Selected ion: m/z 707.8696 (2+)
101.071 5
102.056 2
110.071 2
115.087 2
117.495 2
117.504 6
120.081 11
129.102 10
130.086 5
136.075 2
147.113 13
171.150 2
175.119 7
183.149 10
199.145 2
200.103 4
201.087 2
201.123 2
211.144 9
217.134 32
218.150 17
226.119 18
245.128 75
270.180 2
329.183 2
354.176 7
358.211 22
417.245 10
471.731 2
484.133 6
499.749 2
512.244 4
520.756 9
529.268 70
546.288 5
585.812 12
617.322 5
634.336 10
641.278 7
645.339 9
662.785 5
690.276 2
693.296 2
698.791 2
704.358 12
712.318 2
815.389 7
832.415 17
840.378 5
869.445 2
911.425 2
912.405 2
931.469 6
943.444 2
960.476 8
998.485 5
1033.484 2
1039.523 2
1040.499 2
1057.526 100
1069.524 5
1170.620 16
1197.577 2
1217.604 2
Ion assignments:
ion	m/z
y1	147.113
y2	218.150
y4	417.245
y5	546.288
y6	617.322
y7	704.358
y8	832.415
y9	960.476
y10	1057.526
y10(2+)	529.268
y11	1170.620
y11(2+)	585.812
y12(2+)	634.336
b2	245.128
b3	358.211
b8	869.445
b9	998.485
b10	1069.524
b11	1197.577
y1-H2O	129.102
y1-NH3	130.086
y2-NH3	201.123
y3-NH3	329.183
y8-NH3	815.389
y9-NH3	943.444
y9-H2O(2+)	471.731
y10-H2O	1039.523
y10-NH3	1040.499
y10-NH3(2+)	520.756
a2	217.134
int(PL-CO)	183.149
int(AQ)	200.103
int(AE)	201.087
int(PL)	211.144
int(PQ)	226.119
int(PQQ)	354.176
int(PQQSA)	512.244
imm(Q)	101.071
imm(E)	102.056
imm(F)	120.081
Proposed peptide: FPLPQQSAEAQAK [firm, 99%]
Chemical formula: C63H99N17O20
Mass error: -0.4 ppm
Bond coverage: 12 of 12
Taxon: Paracoccus denitrificans
Observed mass: 1413.725 Da

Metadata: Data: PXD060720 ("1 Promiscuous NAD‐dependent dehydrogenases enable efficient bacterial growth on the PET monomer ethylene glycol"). The biological source of the sample is Paracoccus denitrificans SD1. Sample details: material: cells. For digestion, trypsin was used. For these measurements the instrument was Orbitrap Exploris 480 and fragmentation was done by HCD.